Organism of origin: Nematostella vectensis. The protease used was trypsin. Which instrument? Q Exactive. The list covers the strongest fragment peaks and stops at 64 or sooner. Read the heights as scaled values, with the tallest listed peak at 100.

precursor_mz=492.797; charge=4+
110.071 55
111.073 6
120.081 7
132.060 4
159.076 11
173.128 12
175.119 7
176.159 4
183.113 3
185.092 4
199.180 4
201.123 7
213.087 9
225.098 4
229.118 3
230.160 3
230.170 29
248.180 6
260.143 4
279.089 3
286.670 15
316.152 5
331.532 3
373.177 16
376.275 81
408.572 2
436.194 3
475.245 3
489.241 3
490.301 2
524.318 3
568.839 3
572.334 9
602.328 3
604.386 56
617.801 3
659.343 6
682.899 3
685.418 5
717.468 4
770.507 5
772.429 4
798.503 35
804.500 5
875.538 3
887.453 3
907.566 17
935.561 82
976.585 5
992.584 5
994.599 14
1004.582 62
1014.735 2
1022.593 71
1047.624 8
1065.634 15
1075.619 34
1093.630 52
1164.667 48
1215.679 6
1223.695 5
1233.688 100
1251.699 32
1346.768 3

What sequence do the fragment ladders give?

The precursor ion at m/z 492.797 carries charge 4+, so its neutral mass is 1967.159 Da.

y series, C-terminal end first, starting from the mass of water plus a proton (19.018):
y1 376.275: +357.257 = K(+229.16)
y3 604.386: +228.111 = possibly D + L/I, or E + V, or M + P (order not shown)
y4 717.468: +113.082 = L/I
y5 804.500: +87.032 = S
y6 875.538: +71.038 = A
Delta (MH+ - last y): 1092.63 = a gap of unknown composition

b series (read from the N-terminus; start 1.007, a proton):
b ion 572.334: +571.327 = possibly R + W, after taking off the terminal +229.16 (order not shown)
b ion 685.418: +113.084 = L/I
b ion 798.503: +113.085 = L/I
b ion 935.561: +137.058 = H
b ion 1022.593: +87.032 = S
b ion 1093.630: +71.037 = A
b ion 1164.667: +71.037 = A
b ion 1251.699: +87.032 = S

Reading, N- to C-terminus: [571.327]LLHSAASL[228.111]K[TMT6plex] (unresolved stretches are given as masses). Mass does not tell L from I, so L stands for either.

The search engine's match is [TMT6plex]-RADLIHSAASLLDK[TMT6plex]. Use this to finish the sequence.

Gap 571.327 -> [TMT6plex]-RAD (571.328)
Gap 228.111 -> LD (228.111)
The whole peptide comes to 1967.157 Da, against 1967.159 measured.

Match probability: 99%
Explained peaks: 376.275 [y1], 604.386 [y3], 717.468 [y4], 804.500 [y5], 875.538 [y6], 572.334 [b3], 286.670 [b3^2], 685.418 [b4], 798.503 [b5], 935.561 [b6], 1022.593 [b7], 1093.630 [b8], 1164.667 [b9], 1251.699 [b10], 682.899 [b11^2], 1004.582 [b7-H2O], 1075.619 [b8-H2O], 1233.688 [b10-H2O], 1346.768 [b11-H2O], 770.507 [a5], 907.566 [a6], 994.599 [a7], 1065.634 [a8], 159.076 [int. SA], 173.128 [int. SL-CO], 183.113 [int. SL-H2O], 201.123 [int. SL], 225.098 [int. HS], 229.118 [int. DL], 110.071 [imm. H], 230.170 [cleaved tag]